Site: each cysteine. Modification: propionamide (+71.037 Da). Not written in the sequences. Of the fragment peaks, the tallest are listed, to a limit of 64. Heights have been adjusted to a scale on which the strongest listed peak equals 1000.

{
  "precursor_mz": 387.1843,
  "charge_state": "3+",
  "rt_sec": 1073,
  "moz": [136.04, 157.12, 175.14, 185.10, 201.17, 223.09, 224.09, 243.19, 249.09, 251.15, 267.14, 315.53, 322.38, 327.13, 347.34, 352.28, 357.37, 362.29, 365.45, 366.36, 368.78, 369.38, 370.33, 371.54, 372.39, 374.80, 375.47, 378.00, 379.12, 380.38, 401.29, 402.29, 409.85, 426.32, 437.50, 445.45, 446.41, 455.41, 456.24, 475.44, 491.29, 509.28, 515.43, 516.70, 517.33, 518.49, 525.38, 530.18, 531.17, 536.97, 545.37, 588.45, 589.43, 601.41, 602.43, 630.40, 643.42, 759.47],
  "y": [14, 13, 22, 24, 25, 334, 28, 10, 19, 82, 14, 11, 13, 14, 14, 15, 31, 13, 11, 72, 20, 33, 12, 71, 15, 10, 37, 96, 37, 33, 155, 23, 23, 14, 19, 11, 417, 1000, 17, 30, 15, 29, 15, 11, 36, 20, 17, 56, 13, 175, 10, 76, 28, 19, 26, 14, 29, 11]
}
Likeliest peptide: SYEHIEPER
Certainty: secure
Modified residues: none; Molecular formula: C50H74N14O18; Monoisotopic mass: 1158.5306 Da; Cleavages seen: 6 of 8; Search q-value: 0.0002; Measured neutral mass: 1158.531 Da; Order not fixed by the main ion series: E3-H4, P7-E8
Assignments: y7^2 (455.41), y7-H2O^2 (446.41), a2 (223.09), y8^2 (536.97), y3 (401.29), b2 (251.15), y4 (530.18), b4 (517.33), y5 (643.42), y3^2 (201.17), y3 isotope (402.29), y1 (175.14), y4 isotope (531.17)

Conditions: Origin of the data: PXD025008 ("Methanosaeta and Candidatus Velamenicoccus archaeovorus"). Experimental condition: run type: fraction series; organism: Methanosaeta and Candidatus Velamenicoccus archaeovorus (enrichment culture); material: cells; medium: methanogenic medium with limonene as carbon source; extract: 10 000 S pellet (10kS cells); fraction: gel slice 02. Protease: trypsin. Acquired on LTQ Orbitrap Velos with CID. MS2 resolution: low (0.5 m/z tolerance).